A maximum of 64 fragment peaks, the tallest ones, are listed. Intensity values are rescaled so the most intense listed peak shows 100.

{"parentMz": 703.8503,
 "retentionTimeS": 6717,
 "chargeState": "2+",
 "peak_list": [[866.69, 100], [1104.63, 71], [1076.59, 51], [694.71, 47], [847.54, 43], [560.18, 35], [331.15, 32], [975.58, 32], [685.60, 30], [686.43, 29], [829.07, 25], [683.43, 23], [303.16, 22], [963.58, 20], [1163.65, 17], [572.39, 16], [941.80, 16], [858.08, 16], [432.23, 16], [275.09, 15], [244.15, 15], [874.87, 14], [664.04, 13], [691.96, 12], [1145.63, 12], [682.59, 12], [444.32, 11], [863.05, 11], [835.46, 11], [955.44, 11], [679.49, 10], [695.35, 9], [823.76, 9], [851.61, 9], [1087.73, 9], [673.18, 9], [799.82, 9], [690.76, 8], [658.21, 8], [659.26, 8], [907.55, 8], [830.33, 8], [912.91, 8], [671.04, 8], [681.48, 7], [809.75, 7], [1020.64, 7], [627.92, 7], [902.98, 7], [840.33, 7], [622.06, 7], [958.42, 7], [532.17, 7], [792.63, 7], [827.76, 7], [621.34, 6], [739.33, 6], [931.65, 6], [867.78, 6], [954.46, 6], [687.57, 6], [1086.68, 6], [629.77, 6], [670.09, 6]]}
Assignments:
- y2, 244.15
- y3, 331.15
- y4, 444.32
- y5, 572.39
- y7, 847.54
- y8, 975.58
- y9, 1104.63
- b2, 303.16
- b3, 432.23
- b4, 560.18
- b6, 835.46
- b7, 963.58
- b8, 1076.59
- b9, 1163.65
- y6-NH3, 683.43
- y9-H2O, 1086.68
- b9-H2O, 1145.63
- a2, 275.09
- parent-H2O++, 694.71
Assignment: [+26.0157]-FEEQFQQLSPK - strong
Theoretical neutral mass: 1405.6878 Da
Error: -1.2 ppm
From protein: Type VII secretion system extracellular protein A (esxA, P0C046)
Protein positions: 51-61
Observed mass: 1405.686 Da

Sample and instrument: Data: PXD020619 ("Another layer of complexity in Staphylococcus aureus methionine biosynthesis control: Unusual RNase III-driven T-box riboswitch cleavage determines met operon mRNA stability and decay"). The sample material stems from Staphylococcus aureus subsp. aureus str. Newman. The proteins underwent trypsin digestion. Method used for fragmentation: CID. Expect fragment mass errors of up to 0.5 m/z.